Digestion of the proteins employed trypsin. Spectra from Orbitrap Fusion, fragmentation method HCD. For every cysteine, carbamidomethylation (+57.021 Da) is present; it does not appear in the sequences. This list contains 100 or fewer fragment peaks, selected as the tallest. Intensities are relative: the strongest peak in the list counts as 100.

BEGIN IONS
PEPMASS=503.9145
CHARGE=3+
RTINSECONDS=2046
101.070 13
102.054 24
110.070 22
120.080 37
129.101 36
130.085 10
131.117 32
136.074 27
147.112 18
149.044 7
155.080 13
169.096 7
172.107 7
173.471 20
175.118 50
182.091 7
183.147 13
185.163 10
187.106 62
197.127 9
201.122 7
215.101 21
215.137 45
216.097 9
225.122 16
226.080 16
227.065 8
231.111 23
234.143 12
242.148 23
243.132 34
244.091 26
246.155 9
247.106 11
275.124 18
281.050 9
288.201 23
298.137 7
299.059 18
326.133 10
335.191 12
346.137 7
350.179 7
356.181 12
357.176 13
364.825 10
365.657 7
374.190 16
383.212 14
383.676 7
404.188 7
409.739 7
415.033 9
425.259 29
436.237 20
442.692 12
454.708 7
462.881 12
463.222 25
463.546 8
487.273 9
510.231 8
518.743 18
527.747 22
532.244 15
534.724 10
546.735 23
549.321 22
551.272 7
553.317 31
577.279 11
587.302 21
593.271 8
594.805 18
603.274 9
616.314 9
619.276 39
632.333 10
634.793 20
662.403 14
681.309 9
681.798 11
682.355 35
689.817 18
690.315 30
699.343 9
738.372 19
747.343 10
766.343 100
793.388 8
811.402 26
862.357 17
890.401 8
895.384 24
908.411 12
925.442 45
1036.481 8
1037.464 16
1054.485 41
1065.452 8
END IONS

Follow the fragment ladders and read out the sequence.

The 3+ precursor at m/z 503.9145 corresponds to a neutral mass of 1508.722 Da.

Reading from the C-terminal end, the y series starts at water plus a proton (19.018):
y1 175.118: +156.100 = R
y2 288.201: +113.083 = L/I
y3 425.259: +137.058 = H
y4 553.317: +128.058 = Q
y5 682.355: +129.038 = E
y6 811.402: +129.047 = E
y7 925.442: +114.040 = N
y8 1054.485: +129.043 = E
What remains between the final y ion and the whole peptide (MH+)? 455.24 = a stretch that the mass alone does not identify

b ladder (N-terminus first), start = proton (1.007):
b2 242.148: +241.141 = a gap consistent with L/I + Q
b3 357.176: +115.028 = D

Between the cleavages of b 357.176 and y 1054.485, by the precursor mass: 99.08 = V

These singly charged ions give only part of the sequence: [gap 241.141]DVENEEQHLR. I and L are not distinguished.

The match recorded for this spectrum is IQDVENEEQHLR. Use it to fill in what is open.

241.141: IQ, 241.143 by calculation
Total: 1508.722 Da calculated, 1508.722 Da from the precursor.

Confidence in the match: 99%
Labelled peaks: y1 (175.12); y2 (288.20); y3 (425.26); y4 (553.32); y5 (682.36); y6 (811.40); y7 (925.44); y7^2+ (463.22); y8 (1054.49); y8^2+ (527.75); y9^2+ (577.28); y10^2+ (634.79); b2 (242.15); b3 (357.18); y6-H2O (793.39); y7-NH3 (908.41); y7-NH3^2+ (454.71); y8-H2O (1036.48); y8-NH3 (1037.46); y8-H2O^2+ (518.74); y11-H2O^2+ (689.82); y11-NH3^2+ (690.32); b2-NH3 (225.12); Q immonium (101.07); E immonium (102.05); H immonium (110.07)
Likely interfering peptide: LEFSQNDR/2 at m/z 504.74, with b2 (243.13); y3 (404.19); y4 (532.24); y5 (619.28); y6 (766.34); y7 (895.38)